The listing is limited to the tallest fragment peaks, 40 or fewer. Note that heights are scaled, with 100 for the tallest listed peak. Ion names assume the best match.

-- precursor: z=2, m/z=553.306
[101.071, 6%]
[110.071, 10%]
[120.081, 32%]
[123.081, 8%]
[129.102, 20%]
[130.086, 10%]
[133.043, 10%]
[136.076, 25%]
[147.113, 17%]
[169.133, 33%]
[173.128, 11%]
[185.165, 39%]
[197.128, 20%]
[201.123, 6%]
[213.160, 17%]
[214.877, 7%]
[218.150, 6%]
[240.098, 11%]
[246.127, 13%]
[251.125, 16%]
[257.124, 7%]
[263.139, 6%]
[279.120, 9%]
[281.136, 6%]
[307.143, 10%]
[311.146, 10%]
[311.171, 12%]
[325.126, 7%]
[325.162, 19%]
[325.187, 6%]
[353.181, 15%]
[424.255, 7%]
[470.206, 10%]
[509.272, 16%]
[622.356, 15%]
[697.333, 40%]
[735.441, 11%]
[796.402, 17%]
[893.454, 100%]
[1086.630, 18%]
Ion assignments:
893.454,y7
697.333,y5
185.165,a2
169.133,int PV-CO
136.076,Y immonium
197.128,int PV
129.102,y1-H2O
796.402,y6
147.113,y1
213.160,b2
311.171,int PVN
133.043,C(cam) immonium
470.206,y3
130.086,y1-NH3
307.143,y2
424.255,int LPVN
Likeliest peptide: VLPVNIYC[Carbamidomethyl]K
ID confidence: almost certain, 99%
Other possibilities: none in contention
Monoisotopic mass: 1104.6002 Da
Share of listed intensity explained: 59%
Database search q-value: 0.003
Taxon: Homo sapiens
Measured neutral mass: 1104.597 Da
Specificity: one end was not made by the enzyme

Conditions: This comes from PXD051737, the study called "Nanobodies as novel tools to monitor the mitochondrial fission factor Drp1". Sample source (organism): Homo sapiens. Experimental condition: strain: U2OS; material: cell lysate pull-down (bound fraction); extract: nanotrap immunoprecipitation. Proteins were cut into peptides with trypsin. Measurements were performed with Q Exactive HF as the instrument. Multiply charged fragments may be listed at their singly charged m/z, since the data were charge-deconvoluted.